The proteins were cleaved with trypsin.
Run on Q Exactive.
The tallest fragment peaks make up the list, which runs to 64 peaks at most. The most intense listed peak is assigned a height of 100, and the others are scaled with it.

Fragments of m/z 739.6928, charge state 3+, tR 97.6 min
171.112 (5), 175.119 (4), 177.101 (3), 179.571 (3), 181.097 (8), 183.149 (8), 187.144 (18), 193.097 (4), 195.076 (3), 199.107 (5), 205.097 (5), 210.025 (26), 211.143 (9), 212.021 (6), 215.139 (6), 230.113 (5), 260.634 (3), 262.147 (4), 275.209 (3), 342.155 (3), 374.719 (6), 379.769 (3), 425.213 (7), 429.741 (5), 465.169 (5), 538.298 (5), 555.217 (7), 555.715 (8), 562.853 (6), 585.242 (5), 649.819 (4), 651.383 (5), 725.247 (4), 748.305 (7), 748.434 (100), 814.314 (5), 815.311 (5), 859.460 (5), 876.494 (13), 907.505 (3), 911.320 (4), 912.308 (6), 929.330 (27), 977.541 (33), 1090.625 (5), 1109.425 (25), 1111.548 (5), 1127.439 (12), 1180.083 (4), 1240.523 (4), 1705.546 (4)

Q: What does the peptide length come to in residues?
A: Length: 19 residues.

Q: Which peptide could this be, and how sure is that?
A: {"FGHNENDDPTITQPLIYSR": "99%"}

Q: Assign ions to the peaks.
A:
171.112  internal-PT-CO
175.119  y1
177.101  a2
181.097  internal-PT-H2O
183.149  internal-PL-CO
187.144  internal-TI-CO
199.107  internal-PT
205.097  b2
211.143  internal-PL
215.139  internal-TI
230.113  internal-TQ
262.147  y2
342.155  b3
374.719  y6++
425.213  y3
429.741  y7-H2O++
465.169  b8++
538.298  y4
555.217  b10-H2O++
555.715  b10-H2O++ iso1
585.242  b5
651.383  y5
748.434  y6
814.314  b7
815.311  b7 iso1
859.460  y7-NH3
876.494  y7
911.320  b8-H2O
912.308  b8-NH3
929.330  b8
977.541  y8
1090.625  y9
1109.425  b10-H2O
1127.439  b10
1240.523  b11

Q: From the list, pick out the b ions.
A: b2, b3, b5, b7, b8, b10 and b11.

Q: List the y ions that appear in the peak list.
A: y1, y2, y3, y4, y5, y6, y7, y8 and y9.

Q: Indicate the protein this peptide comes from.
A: oxoglutarate dehydrogenase (succinyl-transferring) (C3747_85g203, A0A2V2WJP5, Trypanosoma cruzi), residues 514 to 532 (not unique: other genes encoding it, 3).

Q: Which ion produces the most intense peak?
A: m/z 748.434, ion y6, the last 6 residues (PLIYSR), charge 1+.